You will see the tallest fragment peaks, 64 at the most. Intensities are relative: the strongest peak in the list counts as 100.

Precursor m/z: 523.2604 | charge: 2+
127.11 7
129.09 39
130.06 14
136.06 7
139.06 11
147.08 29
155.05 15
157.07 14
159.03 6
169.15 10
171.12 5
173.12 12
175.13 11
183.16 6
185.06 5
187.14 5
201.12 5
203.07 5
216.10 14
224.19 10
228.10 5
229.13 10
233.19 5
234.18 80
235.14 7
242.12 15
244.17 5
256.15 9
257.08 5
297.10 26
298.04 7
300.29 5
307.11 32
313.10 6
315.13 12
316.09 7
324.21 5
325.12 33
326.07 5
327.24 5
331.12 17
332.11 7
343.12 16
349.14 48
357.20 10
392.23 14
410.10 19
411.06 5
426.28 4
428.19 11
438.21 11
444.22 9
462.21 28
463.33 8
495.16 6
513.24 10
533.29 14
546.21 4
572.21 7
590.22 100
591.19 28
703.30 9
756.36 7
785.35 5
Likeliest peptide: (-h2o)-EGSSIGAIDSK
Conf.: confident, 99%
Mods: dehydration on the N-terminus | Molecular formula: C43H72N12O18 | Precursor error: -2.4 ppm | Bonds covered: 9 of 10 | Source protein: Citrate synthase, mitochondrial (Cs, Q8VHF5) | Neutral mass: 1044.506 Da
Peak assignments:
127.11 7 ?
129.09 39 y1-H2O
130.06 14 ?
136.06 7 ?
139.06 11 ?
147.08 29 y1
155.05 15 ?
157.07 14 ?
159.03 6 ?
169.15 10 b2
171.12 5 ?
173.12 12 ?
175.13 11 ?
183.16 6 ?
185.06 5 ?
187.14 5 ?
201.12 5 ?
203.07 5 ?
216.10 14 y2-H2O
224.19 10 ?
228.10 5 a3
229.13 10 ?
233.19 5 ?
234.18 80 y2
235.14 7 ?
242.12 15 ?
244.17 5 ?
256.15 9 b3
257.08 5 ?
297.10 26 ?
298.04 7 ?
300.29 5 ?
307.11 32 ?
313.10 6 ?
315.13 12 a4
316.09 7 ?
324.21 5 ?
325.12 33 b4-H2O
326.07 5 ?
327.24 5 ?
331.12 17 y3-H2O
332.11 7 ?
343.12 16 b4
349.14 48 y3
357.20 10 ?
392.23 14 ?
410.10 19 ?
411.06 5 ?
426.28 4 ?
428.19 11 a5
438.21 11 b5-H2O
444.22 9 y4-H2O
462.21 28 y4
463.33 8 y4 M+1
495.16 6 b6-H2O
513.24 10 b6
533.29 14 y5
546.21 4 ?
572.21 7 y6-H2O
590.22 100 y6
591.19 28 y6 M+1
703.30 9 y7
756.36 7 ?
785.35 5 ?

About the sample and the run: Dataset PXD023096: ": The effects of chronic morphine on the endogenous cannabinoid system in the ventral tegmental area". The origin of the sample is Rattus norvegicus. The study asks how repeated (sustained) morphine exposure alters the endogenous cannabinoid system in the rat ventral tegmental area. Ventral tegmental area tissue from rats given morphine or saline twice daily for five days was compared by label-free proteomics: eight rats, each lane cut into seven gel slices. Recorded for this sample: strain: Sprague Dawley; material: ventral tegmental area tissue; extract: RIPA lysate, SDS-PAGE in-gel trypsin digest. Acquired on Orbitrap Fusion Lumos. Fragment m/z values are accurate only to about 0.5.